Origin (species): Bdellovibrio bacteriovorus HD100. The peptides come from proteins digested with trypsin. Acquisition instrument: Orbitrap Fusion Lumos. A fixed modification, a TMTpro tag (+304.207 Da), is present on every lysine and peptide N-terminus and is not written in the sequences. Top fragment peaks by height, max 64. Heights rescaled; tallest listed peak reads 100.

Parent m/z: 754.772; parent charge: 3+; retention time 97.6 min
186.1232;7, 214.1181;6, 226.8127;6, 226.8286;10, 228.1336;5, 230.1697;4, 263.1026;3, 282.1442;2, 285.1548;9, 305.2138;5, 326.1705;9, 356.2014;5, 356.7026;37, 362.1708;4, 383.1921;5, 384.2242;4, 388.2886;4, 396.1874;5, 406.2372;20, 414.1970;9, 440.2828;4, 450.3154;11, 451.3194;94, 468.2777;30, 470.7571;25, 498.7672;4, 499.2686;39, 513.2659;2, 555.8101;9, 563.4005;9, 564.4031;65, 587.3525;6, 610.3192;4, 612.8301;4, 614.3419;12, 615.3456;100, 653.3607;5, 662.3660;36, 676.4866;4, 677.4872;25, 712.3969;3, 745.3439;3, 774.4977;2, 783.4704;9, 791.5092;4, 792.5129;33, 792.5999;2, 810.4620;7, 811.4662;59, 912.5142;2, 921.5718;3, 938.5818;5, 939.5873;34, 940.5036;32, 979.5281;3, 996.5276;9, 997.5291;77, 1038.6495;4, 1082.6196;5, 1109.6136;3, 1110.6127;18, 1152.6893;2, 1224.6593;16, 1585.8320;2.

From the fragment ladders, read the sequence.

The neutral mass calculated from the precursor m/z 754.772 and charge 3+ is 2261.294 Da.

y series (read from the C-terminus; start 19.018, water plus a proton):
y1 451.3194: +432.3016 = K(+304.21)
y2 564.4031: +113.0837 = L/I
y3 677.4872: +113.0841 = L/I
y4 792.5129: +115.0257 = D
y5 939.5873: +147.0744 = F
y6 1038.6495: +99.0622 = V
y7 1152.6893: +114.0398 = N
Mass difference, last y ion to MH+: 1109.61 = a gap that this step does not resolve

b ladder from the N-terminus, baseline proton = 1.007:
b1 468.2777: +467.2704 = Y with the terminal +304.21
b2 615.3456: +147.0679 = F
b3 712.3969: +97.0513 = P
b4 811.4662: +99.0693 = V
b5 940.5036: +129.0374 = E
b6 997.5291: +57.0255 = G
b7 1110.6127: +113.0836 = L/I
b8 1224.6593: +114.0466 = N
b(n) 1585.8320: +361.1727 = a gap that this step does not resolve
Subtract the last b ion from the whole peptide (MH+, less water): 658.46 = a gap that this step does not resolve

Assigned peptide YFPVEGLNVFDLLK, theoretical mass 2261.296 Da. Note that the steps do not separate L from I.

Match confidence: 99%
Peak assignments:
y(1)	451.3194
y(2)	564.4031
y(3)	677.4872
y(4)	792.5129
y(5)	939.5873
y(6)	1038.6495
y(7)	1152.6893
b(1)	468.2777
b(2)	615.3456
b(3)	712.3969
b(4)	811.4662
b(5)	940.5036
b(6)	997.5291
b(7)	1110.6127
b(8)	1224.6593
b(11)	1585.8320
y(4)-H2O	774.4977
y(5)-H2O	921.5718
b(6)-H2O	979.5281
a(1)	440.2828
a(2)	587.3525
a(4)	783.4704
a(5)	912.5142
a(7)	1082.6196
internal-NV-CO	186.1232
internal-NV	214.1181
internal-LN	228.1336
internal-FD	263.1026
internal-GLN	285.1548
internal-PVE	326.1705
internal-VFD	362.1708
internal-PVEG	383.1921
internal-GLNV	384.2242
internal-EGLN	414.1970
internal-PVEGLN	610.3192
tag ion	305.2138